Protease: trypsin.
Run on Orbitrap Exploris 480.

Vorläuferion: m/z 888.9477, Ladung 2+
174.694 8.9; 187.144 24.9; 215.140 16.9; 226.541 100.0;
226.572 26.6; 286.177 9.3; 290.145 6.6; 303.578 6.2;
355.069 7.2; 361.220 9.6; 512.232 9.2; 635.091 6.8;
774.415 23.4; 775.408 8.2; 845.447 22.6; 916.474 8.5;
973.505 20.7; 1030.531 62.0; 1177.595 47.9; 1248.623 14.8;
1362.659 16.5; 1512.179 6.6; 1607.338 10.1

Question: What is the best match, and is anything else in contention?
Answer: TLAENAFGGAAGNEIVSR
Conf.: high

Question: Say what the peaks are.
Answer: a2 (187.144), b2 (215.140), b3 (286.177), y3 (361.220), b5-NH3 (512.232), y7 (774.415), y8 (845.447), y9 (916.474), y10 (973.505), y11 (1030.531), y12 (1177.595), y13 (1248.623), y14 (1362.659)

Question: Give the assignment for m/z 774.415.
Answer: What appears at m/z 774.415 is y7, namely the last 7 residues (GNEIVSR), charge 1+.